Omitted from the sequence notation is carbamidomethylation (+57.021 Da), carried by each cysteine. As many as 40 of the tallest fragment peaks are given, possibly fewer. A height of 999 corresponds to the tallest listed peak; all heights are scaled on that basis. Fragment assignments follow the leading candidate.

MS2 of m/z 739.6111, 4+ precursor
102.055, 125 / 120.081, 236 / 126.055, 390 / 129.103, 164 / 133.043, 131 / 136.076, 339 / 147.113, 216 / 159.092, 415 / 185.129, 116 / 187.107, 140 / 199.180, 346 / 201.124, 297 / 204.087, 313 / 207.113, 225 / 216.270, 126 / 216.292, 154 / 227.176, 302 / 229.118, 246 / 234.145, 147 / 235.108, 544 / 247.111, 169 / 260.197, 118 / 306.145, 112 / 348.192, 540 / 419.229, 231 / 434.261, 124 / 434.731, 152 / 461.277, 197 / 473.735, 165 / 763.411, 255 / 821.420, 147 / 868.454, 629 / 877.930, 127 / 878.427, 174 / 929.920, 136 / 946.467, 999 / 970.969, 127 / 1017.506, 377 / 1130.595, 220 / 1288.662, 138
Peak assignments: 147.113 (y_1+); 234.145 (y_2+); 434.261 (y_4+); 821.420 (y_8+); 1288.662 (y_12+); 877.930 (y_16++); 970.969 (y_17++); 229.118 (b_2+); 129.103 (y_1-H2O+); 201.124 (a_2+); 102.055 (immonium E); 133.043 (immonium C(cam)); 159.092 (immonium W); 878.427 (y_16++ iso1)
Ranked matches: {"VESEGGLIETWNSQHPELQCAGVTVSK": "90%"}
PTMs: only the fixed ones | Precursor mass error: +2.5 ppm | Bond coverage: 8 of 26 | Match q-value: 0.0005 | Residues whose order the peaks leave open: V1-E2, S3-T10, N12-H15, P16-Q19, C20-V23, T24-V25

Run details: Peptides were generated by digestion with trypsin. Method used for fragmentation: HCD.